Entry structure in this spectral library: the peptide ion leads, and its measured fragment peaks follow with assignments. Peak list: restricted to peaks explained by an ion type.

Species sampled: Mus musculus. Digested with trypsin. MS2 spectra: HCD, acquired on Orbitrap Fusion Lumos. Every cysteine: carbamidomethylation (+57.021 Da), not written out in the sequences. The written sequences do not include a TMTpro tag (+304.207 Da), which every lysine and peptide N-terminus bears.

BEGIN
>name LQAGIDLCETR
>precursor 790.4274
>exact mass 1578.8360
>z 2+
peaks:
158.092 9% (y1-NH3)
175.119 35% (y1)
259.140 9% (y2-NH3)
276.167 54% (y2)
286.139 6% (internal GID)
305.215 26% (intact tag)
357.176 4% (internal AGID)
390.303 25% (a1)
391.128 5% (internal CET)
418.298 40% (b1)
518.365 5% (a2)
546.356 22% (b2)
548.213 9% (y4-NH3)
565.240 7% (y4)
617.395 10% (b3)
674.414 13% (b4)
678.324 100% (y5)
787.500 5% (b5)
793.352 7% (y6)
902.528 18% (b6)
963.454 9% (y8)
964.455 9% (y8 isotope)
1034.492 14% (y9)
END
Estimated probability: 0.99